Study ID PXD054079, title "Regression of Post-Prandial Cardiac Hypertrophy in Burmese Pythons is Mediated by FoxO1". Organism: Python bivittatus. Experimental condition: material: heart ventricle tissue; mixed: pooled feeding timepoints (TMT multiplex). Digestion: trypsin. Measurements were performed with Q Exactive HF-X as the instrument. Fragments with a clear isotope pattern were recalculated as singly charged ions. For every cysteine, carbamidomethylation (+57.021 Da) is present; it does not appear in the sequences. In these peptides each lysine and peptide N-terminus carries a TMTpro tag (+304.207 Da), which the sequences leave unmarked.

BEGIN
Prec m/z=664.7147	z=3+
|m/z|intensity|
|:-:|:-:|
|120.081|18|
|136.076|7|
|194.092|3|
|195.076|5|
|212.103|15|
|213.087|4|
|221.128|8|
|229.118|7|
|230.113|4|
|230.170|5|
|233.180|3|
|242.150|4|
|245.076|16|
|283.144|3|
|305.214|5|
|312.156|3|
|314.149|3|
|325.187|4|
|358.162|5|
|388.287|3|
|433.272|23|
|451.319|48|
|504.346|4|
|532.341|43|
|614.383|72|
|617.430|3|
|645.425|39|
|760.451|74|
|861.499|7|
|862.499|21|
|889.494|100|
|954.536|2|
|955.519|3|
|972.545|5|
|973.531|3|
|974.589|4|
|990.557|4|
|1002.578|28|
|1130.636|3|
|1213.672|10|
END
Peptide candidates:
- QVIDEIQTFYK, 0.99
Mods: only the fixed ones
Error: -0.1 ppm
Backbone bonds with an ion: 9 of 10
Source protein: CD9 antigen (LOC103057114, A0A9F5J688)
Protein positions: 224-234
Residues whose order the peaks leave open: T8-F9
Peaks accounted for:
m/z 120.081: immonium F
m/z 136.076: immonium Y
m/z 212.103: internal QT-H2O
m/z 229.118: internal ID
m/z 230.113: internal QT
m/z 242.150: internal IQ
m/z 245.076: internal DE
m/z 305.214: cleaved tag
m/z 358.162: internal IDE
m/z 433.272: b1
m/z 451.319: y1
m/z 504.346: a2
m/z 532.341: b2
m/z 614.383: y2
m/z 617.430: a3
m/z 645.425: b3
m/z 760.451: b4
m/z 861.499: a5
m/z 862.499: y4
m/z 889.494: b5
m/z 972.545: y5-H2O
m/z 973.531: y5-NH3
m/z 974.589: a6
m/z 990.557: y5
m/z 1002.578: b6
m/z 1130.636: b7
m/z 1213.672: b8-H2O